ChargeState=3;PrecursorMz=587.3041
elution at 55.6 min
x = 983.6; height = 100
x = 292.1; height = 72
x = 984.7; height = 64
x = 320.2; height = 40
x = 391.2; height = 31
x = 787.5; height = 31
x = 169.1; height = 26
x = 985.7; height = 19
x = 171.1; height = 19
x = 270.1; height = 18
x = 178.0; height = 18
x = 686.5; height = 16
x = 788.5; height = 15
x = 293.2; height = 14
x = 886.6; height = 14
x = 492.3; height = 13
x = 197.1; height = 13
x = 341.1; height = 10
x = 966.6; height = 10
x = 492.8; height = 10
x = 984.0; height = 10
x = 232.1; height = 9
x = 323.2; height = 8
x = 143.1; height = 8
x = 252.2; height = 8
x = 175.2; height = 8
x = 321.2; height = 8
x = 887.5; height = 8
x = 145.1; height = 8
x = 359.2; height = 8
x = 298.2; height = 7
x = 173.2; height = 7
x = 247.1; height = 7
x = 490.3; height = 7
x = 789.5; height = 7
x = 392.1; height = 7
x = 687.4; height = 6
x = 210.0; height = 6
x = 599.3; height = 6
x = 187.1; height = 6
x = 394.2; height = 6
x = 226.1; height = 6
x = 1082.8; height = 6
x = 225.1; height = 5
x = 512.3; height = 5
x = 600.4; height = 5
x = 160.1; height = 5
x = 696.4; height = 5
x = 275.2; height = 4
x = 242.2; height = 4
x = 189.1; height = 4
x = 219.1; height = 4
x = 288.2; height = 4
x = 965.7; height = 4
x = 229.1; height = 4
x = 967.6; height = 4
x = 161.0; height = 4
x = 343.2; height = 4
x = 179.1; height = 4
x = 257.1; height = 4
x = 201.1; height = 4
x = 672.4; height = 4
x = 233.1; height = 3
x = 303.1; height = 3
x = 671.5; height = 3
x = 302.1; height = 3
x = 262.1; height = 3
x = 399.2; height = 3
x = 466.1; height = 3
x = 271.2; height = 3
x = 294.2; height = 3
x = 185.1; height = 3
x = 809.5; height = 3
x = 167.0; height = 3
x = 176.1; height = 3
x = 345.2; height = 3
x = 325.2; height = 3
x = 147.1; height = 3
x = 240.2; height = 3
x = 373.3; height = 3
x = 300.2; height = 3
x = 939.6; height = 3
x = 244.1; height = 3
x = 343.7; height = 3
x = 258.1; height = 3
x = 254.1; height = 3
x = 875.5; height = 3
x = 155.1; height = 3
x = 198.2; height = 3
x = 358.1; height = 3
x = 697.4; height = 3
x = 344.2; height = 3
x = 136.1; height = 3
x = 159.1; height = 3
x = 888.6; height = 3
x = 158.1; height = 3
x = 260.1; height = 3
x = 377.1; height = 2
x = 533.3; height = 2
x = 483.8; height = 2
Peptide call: [Carbamidomethyl]-DFAVSTVPVTSSSHLR, 75% or D[Carbamidomethyl]FAVSTVPVTSSSHLR, 10%
Observed mass: 1758.890 Da
Peak labels, taking the likeliest candidate:
  173.2 b1
  175.2 y1
  292.1 a2
  320.2 b2
  373.3 b3-H2O
  391.2 b3
  392.1 b3 isotope
  490.3 b4
  492.3 y9++
  512.3 y4
  599.3 y5
  686.5 y6
  687.4 y6 isotope
  787.5 y7
  788.5 y7 isotope
  886.6 y8
  887.5 y8 isotope
  966.6 y9-NH3
  967.6 y9-NH3 isotope
  983.6 y9

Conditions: The enzyme used for digestion was trypsin. Note that fragmentation was by HCD. The fragment scans are low resolution (about ±0.5 m/z).